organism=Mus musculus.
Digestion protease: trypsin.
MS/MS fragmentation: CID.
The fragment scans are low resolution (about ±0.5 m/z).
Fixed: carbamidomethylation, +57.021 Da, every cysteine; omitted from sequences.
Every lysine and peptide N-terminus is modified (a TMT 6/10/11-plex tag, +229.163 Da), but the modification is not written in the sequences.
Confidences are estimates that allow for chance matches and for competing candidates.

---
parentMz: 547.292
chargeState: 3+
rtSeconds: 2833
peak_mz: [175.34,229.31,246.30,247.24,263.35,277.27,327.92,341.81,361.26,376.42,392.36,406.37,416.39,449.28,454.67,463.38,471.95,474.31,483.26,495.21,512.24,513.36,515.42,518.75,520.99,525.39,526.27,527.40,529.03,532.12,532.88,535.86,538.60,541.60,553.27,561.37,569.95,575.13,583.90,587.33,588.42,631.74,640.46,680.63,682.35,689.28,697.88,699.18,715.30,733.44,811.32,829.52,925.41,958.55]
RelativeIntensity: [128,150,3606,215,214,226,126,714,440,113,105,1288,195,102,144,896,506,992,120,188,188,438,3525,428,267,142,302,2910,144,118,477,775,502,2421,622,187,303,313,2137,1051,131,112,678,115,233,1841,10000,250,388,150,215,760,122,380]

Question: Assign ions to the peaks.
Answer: 246.30 (y(2)), 277.27 (b(3)++), 341.81 (b(4)++), 361.26 (y(3)), 406.37 (b(5)++ or y(7)-H2O++), 463.38 (b(6)++), 474.31 (y(4)), 527.40 (b(7)++), 541.60 (parent-H2O+++), 553.27 (b(3)), 583.90 (b(8)++), 587.33 (y(5)), 588.42 (y(5) M+1), 640.46 (b(9)++), 682.35 (b(4)), 689.28 (b(10)-H2O++ or b(10)-NH3++), 697.88 (b(10)++), 715.30 (y(6)), 811.32 (b(5)), 829.52 (y(7)), 958.55 (y(8))

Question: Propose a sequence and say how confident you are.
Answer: VSHEENQLLDAR 99%

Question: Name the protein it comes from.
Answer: Isoform 4 of ERC protein 2 (Erc2, Q6PH08-4), residues 213 to 224 (not unique: other genes encoding it, 1).

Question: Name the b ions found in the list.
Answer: b3, b4, b5, b6, b7, b8, b9 and b10.